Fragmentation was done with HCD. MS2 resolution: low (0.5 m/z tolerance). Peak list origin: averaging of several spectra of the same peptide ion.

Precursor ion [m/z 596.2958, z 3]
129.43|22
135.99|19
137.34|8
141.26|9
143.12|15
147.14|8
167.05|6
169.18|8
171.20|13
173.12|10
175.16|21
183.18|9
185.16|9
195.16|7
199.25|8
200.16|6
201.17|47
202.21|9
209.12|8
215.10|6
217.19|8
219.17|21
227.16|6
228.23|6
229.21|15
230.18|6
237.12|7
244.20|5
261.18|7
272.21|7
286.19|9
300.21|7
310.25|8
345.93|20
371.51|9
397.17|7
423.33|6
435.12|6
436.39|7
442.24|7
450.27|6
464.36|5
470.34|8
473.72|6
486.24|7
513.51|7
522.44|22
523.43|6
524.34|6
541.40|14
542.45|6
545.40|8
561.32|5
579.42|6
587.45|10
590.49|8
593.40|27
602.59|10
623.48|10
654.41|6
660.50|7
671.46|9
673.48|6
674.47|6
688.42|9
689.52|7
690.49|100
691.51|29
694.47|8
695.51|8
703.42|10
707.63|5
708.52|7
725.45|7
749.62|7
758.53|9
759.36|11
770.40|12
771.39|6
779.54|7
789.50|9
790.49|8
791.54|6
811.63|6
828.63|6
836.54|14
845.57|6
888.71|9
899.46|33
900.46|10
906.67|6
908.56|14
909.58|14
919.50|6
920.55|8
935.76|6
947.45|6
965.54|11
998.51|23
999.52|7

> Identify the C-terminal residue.
Arginine, i.e. R.

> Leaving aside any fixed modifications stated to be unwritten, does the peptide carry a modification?
Yes, carbamidomethylation on C5.

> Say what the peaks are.
175.16	y1 +R
522.44	y4 +SLF
593.40	y5 +A
690.49	y6 +P
345.93	y6++
789.50	y7 +V
888.71	y8 +V
397.17	b4
199.25	b4++
671.46	b6 +C(+57.02)N
770.40	b7 +V
899.46	b8 +E
450.27	b8++
998.51	b9 +V
673.48	y6-NH3
185.16	b2-H2O
590.49	parent-H2O+++
523.43	y4 13C
691.51	y6 13C
771.39	b7 13C
900.46	b8 13C
999.52	b9 13C

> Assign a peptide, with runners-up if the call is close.
AMGHC(+57.02)NVEVVPASLFR (0.99)

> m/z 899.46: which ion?
At m/z 899.46: b8, corresponding to the first 8 residues (AMGHCNVE), charge 1+.

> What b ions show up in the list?
b4, b6, b7, b8 and b9.

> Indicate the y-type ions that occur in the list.
y1, y4, y5, y6, y7 and y8.